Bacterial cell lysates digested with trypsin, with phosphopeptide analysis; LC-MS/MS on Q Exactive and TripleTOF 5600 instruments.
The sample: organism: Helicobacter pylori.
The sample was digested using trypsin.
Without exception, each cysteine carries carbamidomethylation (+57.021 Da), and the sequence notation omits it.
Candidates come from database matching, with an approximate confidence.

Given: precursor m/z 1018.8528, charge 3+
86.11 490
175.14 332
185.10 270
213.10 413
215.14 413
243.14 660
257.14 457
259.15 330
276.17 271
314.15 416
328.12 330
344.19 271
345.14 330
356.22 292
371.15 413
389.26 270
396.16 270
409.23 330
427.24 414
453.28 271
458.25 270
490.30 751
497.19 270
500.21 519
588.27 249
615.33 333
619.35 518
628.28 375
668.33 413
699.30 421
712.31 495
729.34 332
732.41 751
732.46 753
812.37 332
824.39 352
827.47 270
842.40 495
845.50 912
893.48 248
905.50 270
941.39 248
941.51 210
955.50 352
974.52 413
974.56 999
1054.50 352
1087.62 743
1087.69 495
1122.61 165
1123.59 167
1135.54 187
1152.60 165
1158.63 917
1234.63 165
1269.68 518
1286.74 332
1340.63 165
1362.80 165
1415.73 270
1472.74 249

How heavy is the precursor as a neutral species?
3053.537 Da [(m/z − 1.00728) × 3].

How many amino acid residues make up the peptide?
28 amino acid residues.

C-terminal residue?
R, that is, arginine.

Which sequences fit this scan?
LGVDTENLLVSQPDTGEQALEILETITR
Confidence: 99%
Alternative assignments: nothing close

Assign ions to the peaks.
y(2) 276.17 | y(3) 389.26 | y(4) 490.30 | y(5) 619.35 | y(6) 732.41 | y(7) 845.50 | y(8) 974.56 | y(9) 1087.62 | y(10) 1158.63 | y(11) 1286.74 | y(12) 1415.73 | y(13) 1472.74 | y(16)^2 893.48 | b(7) 729.34 | b(8) 842.40 | b(9) 955.50 | b(12) 1269.68 | y(2)-NH3 259.15 | y(7)-H2O 827.47 | b(7)-NH3 712.31 | b(8)-H2O 824.39 | b(11)-H2O 1123.59 | int TI 215.14 | int LET 344.19 | int TEN 345.14 | int LEI 356.22 | int PDTG 371.15

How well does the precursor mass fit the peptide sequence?
The computed m/z is 1018.8662; the error is therefore -13.2 ppm.

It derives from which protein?
Protein RecA (recA, P42445, Helicobacter pylori), residues 108 to 135.

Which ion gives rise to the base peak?
m/z 974.56 = y(8); the last 8 residues (EILETITR), charge 1+.

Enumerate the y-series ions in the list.
y2, y3, y4, y5, y6, y7, y8, y9, y10, y11, y12, y13 and y16.